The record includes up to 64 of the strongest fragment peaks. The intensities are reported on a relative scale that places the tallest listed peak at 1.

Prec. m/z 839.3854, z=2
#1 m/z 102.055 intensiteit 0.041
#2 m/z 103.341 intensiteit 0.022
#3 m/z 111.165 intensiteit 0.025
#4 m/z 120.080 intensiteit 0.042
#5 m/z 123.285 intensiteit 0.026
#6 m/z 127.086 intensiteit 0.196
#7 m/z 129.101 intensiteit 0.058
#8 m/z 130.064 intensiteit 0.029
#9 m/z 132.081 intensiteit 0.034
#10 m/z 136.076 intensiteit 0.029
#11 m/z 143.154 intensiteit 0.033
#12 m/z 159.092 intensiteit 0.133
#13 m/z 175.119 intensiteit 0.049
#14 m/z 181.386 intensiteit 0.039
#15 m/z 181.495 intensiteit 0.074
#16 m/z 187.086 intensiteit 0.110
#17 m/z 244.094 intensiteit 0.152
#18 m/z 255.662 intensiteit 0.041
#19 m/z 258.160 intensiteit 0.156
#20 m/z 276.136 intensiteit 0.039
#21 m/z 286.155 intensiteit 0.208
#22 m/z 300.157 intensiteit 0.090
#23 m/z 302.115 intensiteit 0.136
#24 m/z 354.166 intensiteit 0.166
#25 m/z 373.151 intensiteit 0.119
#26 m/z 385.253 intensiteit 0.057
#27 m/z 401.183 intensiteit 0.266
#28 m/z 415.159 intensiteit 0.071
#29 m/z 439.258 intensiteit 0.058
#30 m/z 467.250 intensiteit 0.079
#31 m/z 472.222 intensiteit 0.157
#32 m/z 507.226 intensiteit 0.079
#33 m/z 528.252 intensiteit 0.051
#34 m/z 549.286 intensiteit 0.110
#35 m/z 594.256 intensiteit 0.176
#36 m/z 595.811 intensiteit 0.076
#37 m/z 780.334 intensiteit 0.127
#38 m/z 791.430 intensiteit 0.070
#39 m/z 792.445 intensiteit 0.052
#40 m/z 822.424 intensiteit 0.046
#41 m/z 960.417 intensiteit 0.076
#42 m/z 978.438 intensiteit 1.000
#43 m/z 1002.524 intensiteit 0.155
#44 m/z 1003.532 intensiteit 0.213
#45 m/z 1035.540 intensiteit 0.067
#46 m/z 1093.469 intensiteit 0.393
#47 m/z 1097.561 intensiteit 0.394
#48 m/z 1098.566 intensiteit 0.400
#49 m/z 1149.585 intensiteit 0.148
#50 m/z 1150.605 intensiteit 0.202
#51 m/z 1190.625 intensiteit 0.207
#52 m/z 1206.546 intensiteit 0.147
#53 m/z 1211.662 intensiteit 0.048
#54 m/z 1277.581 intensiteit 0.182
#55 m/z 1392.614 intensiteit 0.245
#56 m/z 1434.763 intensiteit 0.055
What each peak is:
507.226,y4
594.256,y5
780.334,y6
978.438,y8
1093.469,y9
1206.546,y10
1277.581,y11
1392.614,y12
286.155,b2
401.183,b3
472.222,b4
129.101,y1-H2O
960.417,y8-H2O
258.160,a2
300.157,DAL internal
302.115,WD internal
373.151,WDA internal
102.055,immonium E
159.092,immonium W
Likeliest peptide: VWDALDPTWSC(+57.02)AEK
Reliability: secure, 99%
Precursor mass error: +3.4 ppm
Share of listed intensity explained: 51%
Bond coverage: 8 of 13
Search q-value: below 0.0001
Protein: Rhoptry protein ROP14 (ROP14, A0A125YXB1)
Organism: Toxoplasma gondii
Neutral mass: 1676.756 Da
Order not shown by the fragments: V1-W2, P7-T8, C11-K14

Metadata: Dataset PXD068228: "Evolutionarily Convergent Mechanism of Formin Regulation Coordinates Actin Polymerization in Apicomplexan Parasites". Sample source (organism): Toxoplasma gondii ME49. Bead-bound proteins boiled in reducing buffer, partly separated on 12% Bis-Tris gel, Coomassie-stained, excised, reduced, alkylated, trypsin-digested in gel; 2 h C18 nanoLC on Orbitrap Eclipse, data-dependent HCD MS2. Recorded for this sample: strain: ME49; extract: in-gel tryptic digest. Protease used: trypsin. The mass spectrometer was Orbitrap Eclipse.